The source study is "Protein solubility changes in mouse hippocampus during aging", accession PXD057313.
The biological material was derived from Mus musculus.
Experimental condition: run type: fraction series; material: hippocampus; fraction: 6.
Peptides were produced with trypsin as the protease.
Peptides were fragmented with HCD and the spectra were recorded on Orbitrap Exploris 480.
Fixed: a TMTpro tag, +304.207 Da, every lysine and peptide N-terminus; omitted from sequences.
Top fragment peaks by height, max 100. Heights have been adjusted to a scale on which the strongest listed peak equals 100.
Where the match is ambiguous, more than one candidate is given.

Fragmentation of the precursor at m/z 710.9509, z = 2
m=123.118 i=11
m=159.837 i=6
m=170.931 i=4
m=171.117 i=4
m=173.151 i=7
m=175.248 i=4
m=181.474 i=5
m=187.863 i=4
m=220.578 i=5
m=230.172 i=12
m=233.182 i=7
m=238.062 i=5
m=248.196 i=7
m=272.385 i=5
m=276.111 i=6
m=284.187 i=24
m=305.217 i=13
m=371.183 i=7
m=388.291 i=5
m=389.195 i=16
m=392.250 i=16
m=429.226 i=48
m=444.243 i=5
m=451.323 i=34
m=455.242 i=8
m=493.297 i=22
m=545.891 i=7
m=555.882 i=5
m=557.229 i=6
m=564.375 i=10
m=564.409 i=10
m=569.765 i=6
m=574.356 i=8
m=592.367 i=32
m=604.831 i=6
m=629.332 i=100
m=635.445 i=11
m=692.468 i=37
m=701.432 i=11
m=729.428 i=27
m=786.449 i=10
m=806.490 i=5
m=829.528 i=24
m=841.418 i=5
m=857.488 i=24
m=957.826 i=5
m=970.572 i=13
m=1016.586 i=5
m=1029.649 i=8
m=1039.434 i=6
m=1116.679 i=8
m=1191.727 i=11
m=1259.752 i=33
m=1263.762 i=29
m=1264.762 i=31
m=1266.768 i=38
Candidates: {"STVHGALK": "near certain"}
Mods: only the fixed ones; Chemical formula: C51[13C]14H111N13[15N]4O17; Matched intensity: 38%; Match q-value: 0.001; Protein's organism: Mus musculus; Precursor neutral mass: 1419.887 Da; Order not shown by the fragments: none
Ion assignments: 451.32 = y1, 564.41 = y2, 635.45 = y3, 692.47 = y4, 829.53 = y5, 1029.65 = y7, 392.25 = b1, 493.30 = b2, 592.37 = b3, 729.43 = b4, 786.45 = b5, 857.49 = b6, 970.57 = b7, 574.36 = b3-H2O, 564.38 = a3, 701.43 = a4, 305.22 = intact tag